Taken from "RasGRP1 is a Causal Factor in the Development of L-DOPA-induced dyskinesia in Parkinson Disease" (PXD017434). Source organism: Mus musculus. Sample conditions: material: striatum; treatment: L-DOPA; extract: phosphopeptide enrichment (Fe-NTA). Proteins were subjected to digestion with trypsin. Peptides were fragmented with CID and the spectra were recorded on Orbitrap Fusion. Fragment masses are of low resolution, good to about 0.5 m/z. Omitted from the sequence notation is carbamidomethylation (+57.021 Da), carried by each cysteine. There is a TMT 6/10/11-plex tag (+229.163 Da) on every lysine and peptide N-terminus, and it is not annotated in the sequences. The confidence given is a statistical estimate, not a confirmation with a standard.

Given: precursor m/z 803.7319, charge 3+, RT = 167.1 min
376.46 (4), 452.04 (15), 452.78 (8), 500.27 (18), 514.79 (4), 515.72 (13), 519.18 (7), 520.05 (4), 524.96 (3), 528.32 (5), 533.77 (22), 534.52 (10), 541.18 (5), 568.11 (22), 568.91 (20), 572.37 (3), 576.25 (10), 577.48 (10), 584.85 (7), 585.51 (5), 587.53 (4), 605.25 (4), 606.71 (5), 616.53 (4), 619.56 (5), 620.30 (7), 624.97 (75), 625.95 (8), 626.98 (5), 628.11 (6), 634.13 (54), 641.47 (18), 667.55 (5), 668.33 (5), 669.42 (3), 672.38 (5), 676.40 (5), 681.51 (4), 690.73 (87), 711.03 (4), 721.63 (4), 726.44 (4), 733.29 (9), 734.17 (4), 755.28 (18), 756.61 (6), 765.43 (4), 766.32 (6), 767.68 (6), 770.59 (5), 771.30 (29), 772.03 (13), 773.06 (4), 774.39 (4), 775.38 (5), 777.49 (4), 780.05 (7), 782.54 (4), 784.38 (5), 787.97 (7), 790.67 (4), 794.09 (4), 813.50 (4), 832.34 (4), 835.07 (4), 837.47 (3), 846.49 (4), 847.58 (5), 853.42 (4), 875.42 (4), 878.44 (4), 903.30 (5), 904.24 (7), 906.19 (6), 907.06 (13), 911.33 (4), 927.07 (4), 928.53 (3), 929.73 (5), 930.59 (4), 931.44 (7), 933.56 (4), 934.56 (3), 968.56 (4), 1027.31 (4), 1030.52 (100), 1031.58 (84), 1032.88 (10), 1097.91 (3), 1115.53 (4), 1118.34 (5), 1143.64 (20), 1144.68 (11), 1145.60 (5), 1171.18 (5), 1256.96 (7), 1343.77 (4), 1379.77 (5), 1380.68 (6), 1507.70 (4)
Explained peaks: 605.25 = y5, 733.29 = y6, 846.49 = y7, 933.56 = y8, 1030.52 = y9, 515.72 = y9^2, 1143.64 = y10, 1343.77 = y12, 672.38 = y12^2, 766.32 = b5, 452.04 = b6^2, 533.77 = b7^2, 577.48 = b8^2, 634.13 = b9^2, 1379.77 = b10, 690.73 = b10^2, 500.27 = b3-H3PO4, 528.32 = b8-H3PO4^2, 584.85 = b9-H3PO4^2, 624.97 = b9-H2O^2, 641.47 = b10-H3PO4^2, 771.30 = precursor-H3PO4^3, 734.17 = y6 iso1, 1144.68 = y10 iso1
Peptide call: SNS[+79.9663]PAHYSLLPSLQMDALR
Confidence in the match: more likely than not, 80%
Alternatives: S[+79.9663]NSPAHYSLLPSLQMDALR [less likely, 15%]
The site of the modification is ambiguous.
Protein match: Connector enhancer of kinase suppressor of ras 2 (Cnksr2, Q80YA9) | Location: 503-521 | Organism: Mus musculus | Neutral mass: 2408.174 Da